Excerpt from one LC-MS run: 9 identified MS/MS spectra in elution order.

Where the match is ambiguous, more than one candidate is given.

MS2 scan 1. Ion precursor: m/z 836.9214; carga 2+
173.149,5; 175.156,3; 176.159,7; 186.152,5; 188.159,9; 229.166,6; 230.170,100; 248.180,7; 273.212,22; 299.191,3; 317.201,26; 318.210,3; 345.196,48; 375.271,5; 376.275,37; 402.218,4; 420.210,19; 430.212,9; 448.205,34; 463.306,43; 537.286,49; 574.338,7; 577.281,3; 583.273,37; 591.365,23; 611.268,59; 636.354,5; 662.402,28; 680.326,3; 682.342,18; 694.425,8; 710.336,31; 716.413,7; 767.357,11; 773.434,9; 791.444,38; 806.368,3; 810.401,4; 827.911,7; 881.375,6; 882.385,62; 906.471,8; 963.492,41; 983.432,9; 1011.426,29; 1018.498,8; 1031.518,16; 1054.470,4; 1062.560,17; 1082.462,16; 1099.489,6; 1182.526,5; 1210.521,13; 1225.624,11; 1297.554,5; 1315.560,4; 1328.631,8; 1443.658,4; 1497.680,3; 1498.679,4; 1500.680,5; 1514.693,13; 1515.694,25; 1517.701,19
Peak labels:
| m/z | ion |
|---|---|
| 230.170 | cleaved tag |
| 882.385 | b6 |
| 611.268 | b3 |
| 345.196 | b1 |
| 463.306 | y2 |
| 963.492 | y7 |
| 791.444 | y5 |
| 583.273 | a3 |
| 376.275 | y1 |
| 448.205 | b2 |
| 710.336 | b4 |
| 1011.426 | b7 |
| 662.402 | y4 |
| 317.201 | a1 |
| 591.365 | y3 |
| 420.210 | a2 |
| 682.342 | a4 |
| 1062.560 | y8 |
| 1082.462 | b8 |
| 1210.521 | b9 |
| 1225.624 | y9 |
| 767.357 | b5 |
| 983.432 | a7 |
| 773.434 | y5-H2O |
| 906.471 | y6 |
| 1328.631 | y10 |
| 574.338 | y3-NH3 |
| 827.911 | precursor-H2O++ |
| 1297.554 | b10 |
| 1182.526 | a9 |
| 1054.470 | a8 |
Sequence: [+229.1629]-DCYVGDEAQSK[+229.1629] [90%]

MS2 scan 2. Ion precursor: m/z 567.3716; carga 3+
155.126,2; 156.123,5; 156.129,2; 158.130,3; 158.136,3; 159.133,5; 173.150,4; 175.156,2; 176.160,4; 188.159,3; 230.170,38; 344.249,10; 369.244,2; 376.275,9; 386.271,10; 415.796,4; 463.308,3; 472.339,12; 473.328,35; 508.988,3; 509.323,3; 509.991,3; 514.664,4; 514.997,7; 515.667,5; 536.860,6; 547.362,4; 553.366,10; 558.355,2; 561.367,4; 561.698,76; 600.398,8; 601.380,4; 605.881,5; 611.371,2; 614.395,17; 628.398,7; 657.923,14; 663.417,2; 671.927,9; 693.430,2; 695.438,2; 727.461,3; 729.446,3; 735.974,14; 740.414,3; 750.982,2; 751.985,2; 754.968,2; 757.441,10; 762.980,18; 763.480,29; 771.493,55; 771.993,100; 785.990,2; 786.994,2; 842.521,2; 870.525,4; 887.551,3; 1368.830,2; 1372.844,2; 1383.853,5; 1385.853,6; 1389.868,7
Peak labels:
| m/z | ion |
|---|---|
| 561.698 | precursor-NH3+++ |
| 230.170 | cleaved tag |
| 473.328 | y2 |
| 614.395 | b6++ |
| 657.923 | y7++ |
| 472.339 | y4++ |
| 386.271 | b1 |
| 757.441 | b4 |
| 376.275 | y1 |
| 600.398 | a3 |
| 628.398 | b3 |
| 536.860 | y5++ |
| 605.881 | b6-NH3++ |
| 601.380 | y6++ |
| 561.367 | precursor-H2O+++ |
| 870.525 | b5 |
| 415.796 | y3++ |
| 740.414 | b4-NH3 |
| 729.446 | a4 |
| 611.371 | b3-NH3 |
Sequence: [+229.1629]-RIEELK[+229.1629]PK[+229.1629] [99%]
Formula: C69[13C]12H141N16[15N]3O19
Matched intensity: 43%

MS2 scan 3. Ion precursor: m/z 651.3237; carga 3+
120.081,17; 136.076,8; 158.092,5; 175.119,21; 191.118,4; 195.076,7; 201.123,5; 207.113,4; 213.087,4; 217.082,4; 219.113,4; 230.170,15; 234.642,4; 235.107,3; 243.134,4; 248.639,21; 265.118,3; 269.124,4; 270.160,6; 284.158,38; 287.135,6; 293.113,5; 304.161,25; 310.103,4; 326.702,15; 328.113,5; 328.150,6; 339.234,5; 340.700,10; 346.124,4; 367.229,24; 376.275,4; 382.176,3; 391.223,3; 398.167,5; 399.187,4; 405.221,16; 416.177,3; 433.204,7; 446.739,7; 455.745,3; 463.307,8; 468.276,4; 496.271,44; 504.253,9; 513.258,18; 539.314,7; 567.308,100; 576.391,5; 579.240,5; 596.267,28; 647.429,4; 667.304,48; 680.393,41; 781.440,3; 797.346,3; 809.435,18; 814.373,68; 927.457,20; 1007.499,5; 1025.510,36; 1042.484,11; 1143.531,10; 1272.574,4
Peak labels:
| m/z | ion |
|---|---|
| 567.308 | b3 |
| 814.373 | y6 |
| 667.304 | y5 |
| 496.271 | b2 |
| 680.393 | b4 |
| 284.158 | b3++ |
| 1025.510 | b7 |
| 596.267 | y4 |
| 304.161 | y2 |
| 367.229 | b1 |
| 248.639 | b2++ |
| 175.119 | y1 |
| 927.457 | y7 |
| 513.258 | b7++ |
| 809.435 | b5 |
| 120.081 | imm F |
| 405.221 | b5++ |
| 230.170 | cleaved tag |
| 1042.484 | y8 |
| 1143.531 | y9 |
| 340.700 | b4++ |
| 504.253 | b7-H2O++ |
| 136.076 | imm Y |
| 433.204 | y3 |
| 539.314 | a3 |
| 446.739 | b6-H2O++ |
| 287.135 | y2-NH3 |
| 579.240 | y4-NH3 |
| 158.092 | y1-NH3 |
| 1007.499 | b7-H2O |
| 328.113 | int. ETD-H2O |
| 339.234 | a1 |
| 293.113 | int. YE |
| 217.082 | int. TD |
| 191.118 | int. FA-CO |
| 1272.574 | y10 |
| 207.113 | int. AY-CO |
| 219.113 | int. FA |
| 243.134 | int. IE |
| 468.276 | a2 |
| 346.124 | int. ETD |
| 235.107 | int. AY |
| 455.745 | b6++ |
| 781.440 | a5 |
| 797.346 | y6-NH3 |
| 265.118 | int. YE-CO |
| 416.177 | y3-NH3 |
| 382.176 | int. FAY |
Sequence: [+229.1629]-HEAIETDIFAYEER [99%]
Formula: C84[13C]4H131N20[15N]O29
Matched intensity: 90%

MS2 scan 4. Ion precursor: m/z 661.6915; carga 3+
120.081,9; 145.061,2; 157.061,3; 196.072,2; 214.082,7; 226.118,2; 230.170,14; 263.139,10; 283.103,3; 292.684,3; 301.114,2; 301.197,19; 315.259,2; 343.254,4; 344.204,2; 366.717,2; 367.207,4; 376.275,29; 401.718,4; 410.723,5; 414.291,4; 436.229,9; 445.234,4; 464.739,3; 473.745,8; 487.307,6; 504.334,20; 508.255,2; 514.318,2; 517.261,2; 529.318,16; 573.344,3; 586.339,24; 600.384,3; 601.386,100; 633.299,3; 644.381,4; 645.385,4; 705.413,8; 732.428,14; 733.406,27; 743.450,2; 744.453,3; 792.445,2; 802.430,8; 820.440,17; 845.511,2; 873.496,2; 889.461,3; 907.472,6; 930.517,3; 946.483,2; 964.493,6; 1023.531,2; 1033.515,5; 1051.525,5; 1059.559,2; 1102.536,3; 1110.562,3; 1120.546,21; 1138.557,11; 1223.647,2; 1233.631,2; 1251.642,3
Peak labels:
| m/z | ion |
|---|---|
| 601.386 | y3 |
| 376.275 | y1 |
| 733.406 | b5 |
| 586.339 | b4 |
| 1120.546 | b10-H2O |
| 504.334 | y2 |
| 301.197 | y3++ |
| 820.440 | b6 |
| 529.318 | b3 |
| 732.428 | y4 |
| 230.170 | cleaved tag |
| 1138.557 | b10 |
| 120.081 | imm F |
| 802.430 | b6-H2O |
| 705.413 | a5 |
| 964.493 | b8 |
| 487.307 | y2-NH3 |
| 907.472 | b7 |
| 1051.525 | b9 |
| 1033.515 | b9-H2O |
| 414.291 | b2 |
| 343.254 | b1 |
| 1251.642 | b11 |
| 1110.562 | a10 |
| 292.684 | y3-NH3++ |
| 889.461 | b7-H2O |
| 1223.647 | a11 |
| 226.118 | int. PQ |
| 145.061 | int. SG |
| 1233.631 | b11-H2O |
| 946.483 | b8-H2O |
| 845.511 | y5 |
| 792.445 | a6 |
| 1023.531 | a9 |
| 315.259 | a1 |
| 366.717 | y4++ |
Sequence: [+229.1629]-LADGFSSGSSLMPQK[+229.1629] [99%]
Formula: C81[13C]8H145N19[15N]2O27S
Matched intensity: 80%

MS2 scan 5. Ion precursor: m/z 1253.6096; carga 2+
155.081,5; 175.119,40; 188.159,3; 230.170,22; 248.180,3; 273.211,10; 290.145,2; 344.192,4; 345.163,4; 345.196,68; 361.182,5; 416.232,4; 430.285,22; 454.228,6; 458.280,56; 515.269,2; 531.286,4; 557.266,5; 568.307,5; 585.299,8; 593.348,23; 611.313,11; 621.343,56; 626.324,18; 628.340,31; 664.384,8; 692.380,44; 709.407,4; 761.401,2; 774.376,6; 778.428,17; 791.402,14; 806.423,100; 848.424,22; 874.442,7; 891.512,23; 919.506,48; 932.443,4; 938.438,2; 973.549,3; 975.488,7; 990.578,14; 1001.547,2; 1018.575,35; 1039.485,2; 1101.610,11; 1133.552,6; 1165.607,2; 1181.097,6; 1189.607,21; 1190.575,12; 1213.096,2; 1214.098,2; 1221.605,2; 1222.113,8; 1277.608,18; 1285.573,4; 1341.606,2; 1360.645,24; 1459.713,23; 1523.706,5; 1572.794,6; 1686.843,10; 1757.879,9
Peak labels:
| m/z | ion |
|---|---|
| 806.423 | b5 |
| 345.196 | b1 |
| 621.343 | b3 |
| 458.280 | b2 |
| 919.506 | b6 |
| 692.380 | b4 |
| 175.119 | y1 |
| 1018.575 | b7 |
| 628.340 | y6 |
| 593.348 | a3 |
| 891.512 | a6 |
| 430.285 | a2 |
| 230.170 | cleaved tag |
| 1277.608 | y13-CH4SO |
| 778.428 | a5 |
| 990.578 | a7 |
| 791.402 | y7 |
| 1190.575 | y12-CH4SO |
| 611.313 | y6-NH3 |
| 1101.610 | b8-CH4SO |
| 664.384 | a4 |
| 874.442 | y8-CH4SO |
| 975.488 | y9-CH4SO |
| 454.228 | int. PGIAD |
| 774.376 | y7-NH3 |
| 1133.552 | y11-CH4SO |
| 361.182 | y3 |
| 1523.706 | y15-CH4SO |
| 155.081 | int. PG |
| 531.286 | y5 |
| 290.145 | y2 |
| 938.438 | y8 |
| 1001.547 | b7-NH3 |
| 1165.607 | b8 |
| 1341.606 | y13 |
| 1039.485 | y9 |
| 1221.605 | precursor-CH4SO++ |
Sequence: [+229.1629]-DLYANIVM[+15.9949]SGGTTM[+15.9949]YPGIADR [99%]
Formula: C105[13C]4H173N26[15N]O36S2
Matched intensity: 77%

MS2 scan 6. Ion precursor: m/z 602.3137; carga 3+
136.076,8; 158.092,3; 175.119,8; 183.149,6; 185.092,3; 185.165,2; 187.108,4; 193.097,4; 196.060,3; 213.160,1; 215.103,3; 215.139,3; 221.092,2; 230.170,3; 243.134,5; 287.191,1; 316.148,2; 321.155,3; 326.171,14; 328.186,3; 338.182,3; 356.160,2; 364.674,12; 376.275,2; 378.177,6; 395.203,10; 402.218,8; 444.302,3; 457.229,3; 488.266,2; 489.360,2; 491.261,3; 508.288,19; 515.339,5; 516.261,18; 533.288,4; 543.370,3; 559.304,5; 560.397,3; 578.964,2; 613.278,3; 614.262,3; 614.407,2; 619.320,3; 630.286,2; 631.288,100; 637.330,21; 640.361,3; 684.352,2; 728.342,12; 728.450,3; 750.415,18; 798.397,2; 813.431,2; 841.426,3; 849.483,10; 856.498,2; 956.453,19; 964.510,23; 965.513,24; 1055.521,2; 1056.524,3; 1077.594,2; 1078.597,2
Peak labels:
| m/z | ion |
|---|---|
| 631.288 | b4 |
| 965.513 | y8 isotope |
| 964.510 | y8 |
| 637.330 | y5 |
| 956.453 | b7 |
| 508.288 | y4 |
| 750.415 | y6 |
| 516.261 | b3 |
| 326.171 | int. DPI |
| 728.342 | b5 |
| 849.483 | y7 |
| 395.203 | y3 |
| 136.076 | imm Y |
| 175.119 | y1 |
| 402.218 | b2 |
| 378.177 | y3-NH3 |
| 243.134 | int. IE |
| 193.097 | int. GY-CO |
| 187.108 | int. DV-CO |
| 613.278 | b4-H2O |
| 230.170 | cleaved tag |
| 491.261 | y4-NH3 |
| 215.139 | int. IE-CO |
| 158.092 | y1-NH3 |
| 457.229 | int. DVIE |
| 321.155 | y2-NH3 |
| 215.103 | int. DV |
| 619.320 | y5-H2O |
| 338.182 | y2 |
| 328.186 | int. IDV |
| 1056.524 | b8 isotope |
| 614.262 | b4-NH3 |
| 841.426 | b6 |
| 1055.521 | b8 |
| 185.165 | int. VI-CO |
| 488.266 | a3 |
| 221.092 | int. GY |
| 813.431 | a6 |
| 1078.597 | y9 isotope |
| 1077.594 | y9 |
| 287.191 | b1 |
| 213.160 | int. VI |
Sequence: [+229.1629]-GDNDPIDVIEIGYR [99%]
Formula: C76[13C]4H126N19[15N]O27
Matched intensity: 85%

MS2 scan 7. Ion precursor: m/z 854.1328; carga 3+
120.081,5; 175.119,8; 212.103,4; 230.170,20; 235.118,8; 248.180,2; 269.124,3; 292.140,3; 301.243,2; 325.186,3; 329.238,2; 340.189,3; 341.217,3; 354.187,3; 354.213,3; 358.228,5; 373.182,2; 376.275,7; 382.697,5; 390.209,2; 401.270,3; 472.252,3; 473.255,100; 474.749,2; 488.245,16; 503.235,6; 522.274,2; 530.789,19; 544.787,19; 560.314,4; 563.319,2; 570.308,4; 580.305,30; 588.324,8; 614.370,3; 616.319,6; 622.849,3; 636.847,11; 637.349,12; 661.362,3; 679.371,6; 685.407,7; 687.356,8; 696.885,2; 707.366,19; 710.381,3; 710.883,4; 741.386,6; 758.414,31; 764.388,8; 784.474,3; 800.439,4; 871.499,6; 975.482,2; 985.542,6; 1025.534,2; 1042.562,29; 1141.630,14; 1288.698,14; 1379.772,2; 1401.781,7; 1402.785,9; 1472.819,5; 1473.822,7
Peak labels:
| m/z | ion |
|---|---|
| 473.255 | b2 |
| 758.414 | y7 |
| 580.305 | b9++ |
| 1042.562 | y10 |
| 230.170 | cleaved tag |
| 544.787 | b8++ |
| 707.366 | b4 |
| 488.245 | b7++ |
| 1141.630 | y11 |
| 1288.698 | y12 |
| 637.349 | b10++ isotope |
| 636.847 | b10++ |
| 1402.785 | y13 isotope |
| 175.119 | y1 |
| 764.388 | b5 |
| 235.118 | int. PH |
| 1473.822 | y14 isotope |
| 1401.781 | y13 |
| 679.371 | a4 |
| 616.319 | int. PHGPNI |
| 741.386 | y7-NH3 |
| 985.542 | y9 |
| 871.499 | y8 |
| 503.235 | int. PHGPN |
| 1472.819 | y14 |
| 358.228 | b1 |
| 120.081 | imm F |
| 382.697 | b5++ |
| 212.103 | int. PN |
| 570.308 | b3 |
| 710.883 | b11++ isotope |
| 560.314 | y5 |
| 661.362 | y6 |
| 269.124 | int. GPN |
| 325.186 | int. PNI |
| 710.381 | b11++ |
| 292.140 | int. PHG |
| 354.187 | b4++ |
| 390.209 | y3 |
| 1025.534 | y10-NH3 |
| 373.182 | y3-NH3 |
| 975.482 | b7 |
Sequence: [+229.1629]-QDPHGPNIALFVGNLPTGLSQR [99%]
Formula: C111[13C]4H183N32[15N]O33
Matched intensity: 83%

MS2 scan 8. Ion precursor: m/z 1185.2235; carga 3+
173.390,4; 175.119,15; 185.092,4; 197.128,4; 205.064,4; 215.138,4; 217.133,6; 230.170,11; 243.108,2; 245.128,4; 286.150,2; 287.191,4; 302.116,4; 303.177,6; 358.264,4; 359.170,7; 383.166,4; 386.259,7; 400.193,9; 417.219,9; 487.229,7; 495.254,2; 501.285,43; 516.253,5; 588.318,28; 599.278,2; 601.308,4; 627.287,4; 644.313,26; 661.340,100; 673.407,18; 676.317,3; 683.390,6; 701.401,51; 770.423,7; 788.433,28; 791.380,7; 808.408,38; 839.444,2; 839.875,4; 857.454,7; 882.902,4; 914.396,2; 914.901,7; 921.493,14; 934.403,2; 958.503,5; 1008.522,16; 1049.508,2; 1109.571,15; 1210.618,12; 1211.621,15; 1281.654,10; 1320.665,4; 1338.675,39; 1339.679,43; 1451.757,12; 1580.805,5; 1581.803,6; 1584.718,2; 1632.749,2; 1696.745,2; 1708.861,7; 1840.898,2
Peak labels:
| m/z | ion |
|---|---|
| 661.340 | y5 |
| 701.401 | b5 |
| 501.285 | b3 |
| 1339.679 | y12 isotope |
| 1338.675 | y12 |
| 808.408 | y6 |
| 588.318 | b4 |
| 788.433 | b6 |
| 644.313 | y5-NH3 |
| 673.407 | a5 |
| 1008.522 | y8 |
| 1109.571 | y9 |
| 175.119 | y1 |
| 1211.621 | y10 isotope |
| 921.493 | y7 |
| 1451.757 | y13 |
| 1210.618 | y10 |
| 230.170 | cleaved tag |
| 1281.654 | y11 |
| 417.219 | y3 |
| 400.193 | y3-NH3 |
| 359.170 | int. PFN |
| 1708.861 | y16 |
| 487.229 | int. PFNQ |
| 770.423 | b6-H2O |
| 386.259 | b2 |
| 791.380 | y6-NH3 |
| 683.390 | b5-H2O |
| 217.133 | int. FP-CO |
| 303.177 | y2 |
| 1581.803 | y14 isotope |
| 1580.805 | y14 |
| 358.264 | a2 |
| 197.128 | int. TI-H2O |
| 245.128 | int. FP |
| 205.064 | int. CT |
| 287.191 | b1 |
| 215.138 | int. TI |
| 1320.665 | y12-H2O |
| 1584.718 | b14 |
| 243.108 | int. NQ |
| 1049.508 | b9 |
| 286.150 | y2-NH3 |
Sequence: [+229.1629]-GVDSISCTGM[+15.9949]ATICNM[+15.9949]GAEIGATTSLFPFNQR [90%]

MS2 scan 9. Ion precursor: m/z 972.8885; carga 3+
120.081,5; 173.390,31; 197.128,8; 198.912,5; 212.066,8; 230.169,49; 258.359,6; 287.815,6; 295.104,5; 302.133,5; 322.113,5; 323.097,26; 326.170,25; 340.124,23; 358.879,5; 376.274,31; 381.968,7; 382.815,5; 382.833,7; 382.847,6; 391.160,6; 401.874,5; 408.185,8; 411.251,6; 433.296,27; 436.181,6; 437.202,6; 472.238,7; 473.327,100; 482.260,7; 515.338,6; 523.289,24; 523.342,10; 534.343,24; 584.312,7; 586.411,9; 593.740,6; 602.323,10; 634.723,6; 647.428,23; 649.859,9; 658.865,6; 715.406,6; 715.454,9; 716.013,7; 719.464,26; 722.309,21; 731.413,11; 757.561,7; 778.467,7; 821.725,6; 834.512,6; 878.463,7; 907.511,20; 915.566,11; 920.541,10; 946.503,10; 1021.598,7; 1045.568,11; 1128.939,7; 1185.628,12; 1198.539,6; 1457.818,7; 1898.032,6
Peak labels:
| m/z | ion |
|---|---|
| 473.327 | y2 |
| 230.169 | cleaved tag |
| 376.274 | y1 |
| 1185.628 | b11-H2O |
| 1045.568 | b9 |
| 731.413 | b5 |
| 915.566 | y6 |
| 946.503 | b8 |
| 715.454 | y4 |
| 586.411 | y3 |
| 515.338 | b3 |
| 302.133 | int. TAE |
Sequence: [+229.1629]-TAITDASGVASLLTTAEAVVTEIPK[+229.1629] [90%]
Formula: C123[13C]8H224N28[15N]2O43
Matched intensity: 33%

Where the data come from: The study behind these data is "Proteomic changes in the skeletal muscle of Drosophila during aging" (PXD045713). Biological source: Drosophila melanogaster. Thoraces (50 per sample) homogenised in 8 M urea, LysC/trypsin digestion, TMT 10-plex labelling, pooled, basic pH reverse-phase fractionation, acidic pH C18 nanoLC-MS/MS on Orbitrap Fusion, data-dependent HCD. Experimental condition: run type: fraction series; strain: w1118; material: thorax (skeletal muscle), male; mixed conditions: age 1 week and 8 weeks; fraction: 1. Digestion of the proteins employed trypsin. Instrument: Orbitrap Fusion; fragmentation: HCD.